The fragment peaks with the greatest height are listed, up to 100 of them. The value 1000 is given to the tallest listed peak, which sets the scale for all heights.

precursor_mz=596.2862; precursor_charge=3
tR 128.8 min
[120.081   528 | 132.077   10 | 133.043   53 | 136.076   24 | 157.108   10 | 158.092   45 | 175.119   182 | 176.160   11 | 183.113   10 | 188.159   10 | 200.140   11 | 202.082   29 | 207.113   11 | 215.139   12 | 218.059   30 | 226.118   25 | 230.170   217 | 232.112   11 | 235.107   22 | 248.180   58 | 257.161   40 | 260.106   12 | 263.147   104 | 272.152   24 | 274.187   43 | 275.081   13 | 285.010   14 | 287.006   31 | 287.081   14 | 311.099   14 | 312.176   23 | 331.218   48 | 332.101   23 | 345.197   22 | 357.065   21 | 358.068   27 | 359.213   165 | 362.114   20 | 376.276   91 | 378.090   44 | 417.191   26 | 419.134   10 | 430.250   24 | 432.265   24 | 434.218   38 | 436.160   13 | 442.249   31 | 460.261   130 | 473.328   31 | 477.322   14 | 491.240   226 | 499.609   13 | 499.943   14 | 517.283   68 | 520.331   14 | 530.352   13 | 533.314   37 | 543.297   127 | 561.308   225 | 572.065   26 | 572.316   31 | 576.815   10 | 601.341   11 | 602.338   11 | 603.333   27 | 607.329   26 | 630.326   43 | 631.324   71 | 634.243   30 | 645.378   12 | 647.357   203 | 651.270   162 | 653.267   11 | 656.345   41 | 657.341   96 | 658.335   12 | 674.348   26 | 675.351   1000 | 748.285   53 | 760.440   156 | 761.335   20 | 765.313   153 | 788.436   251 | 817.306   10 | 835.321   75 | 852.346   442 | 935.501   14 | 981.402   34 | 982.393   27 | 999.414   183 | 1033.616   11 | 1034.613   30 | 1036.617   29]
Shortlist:
#1 (tmt)-ETTNIFSNC(cam)GC(cam)VR, probability 99%
PTMs: a TMT 6/10/11-plex tag on the N-terminus, carbamidomethylation on C9 and carbamidomethylation on C11
Elemental formula: C70[13C]4H120N21[15N]O25S2
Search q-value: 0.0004
Protein: Ataxin-10 (ATXN10, Q9UBB4)
Precursor neutral mass: 1785.837 Da
Order not shown by the fragments: none
Assignments:
675.351	b4
120.081	imm(F)
852.346	y7
788.436	b5
491.240	y4
561.308	b3
230.170	intact tag
647.357	a4
999.414	y8
175.119	y1
359.213	b1
651.270	y5
760.440	a5
765.313	y6
460.261	b2
543.297	b3-H2O
657.341	b4-H2O
835.321	y7-NH3
133.043	imm(C(cam))
748.285	y6-NH3
331.218	a1
158.092	y1-NH3
378.090	int(C(cam)GC(cam))
274.187	y2
257.161	y2-NH3
434.218	y3
533.314	a3
981.402	y8-H2O
442.249	b2-H2O
218.059	int(C(cam)G)
634.243	y5-NH3
202.082	int(SN)
982.393	y8-NH3
417.191	y3-NH3
432.265	a2
332.101	int(NC(cam)G)
235.107	int(FS)
362.114	int(SNC(cam))
935.501	b6
275.081	int(NC(cam))
260.106	int(C(cam)V)
207.113	int(FS-CO)
232.112	int(C(cam)V-CO)
419.134	int(SNC(cam)G)
157.108	y1-H2O

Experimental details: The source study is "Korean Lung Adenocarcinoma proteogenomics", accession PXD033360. Species of origin: Homo sapiens. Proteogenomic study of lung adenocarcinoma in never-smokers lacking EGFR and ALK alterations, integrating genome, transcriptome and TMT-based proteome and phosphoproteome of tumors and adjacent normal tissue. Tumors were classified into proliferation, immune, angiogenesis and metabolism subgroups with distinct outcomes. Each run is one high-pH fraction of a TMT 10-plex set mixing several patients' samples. Sample conditions: material: lung tissue; clinical group: never-smoker lung adenocarcinoma without EGFR or ALK alteration; extract: tryptic peptides, high-pH reversed-phase fraction, global proteome; fraction: 13. Proteolytic enzyme: trypsin. The instrument was Q Exactive, and the fragmentation method was HCD.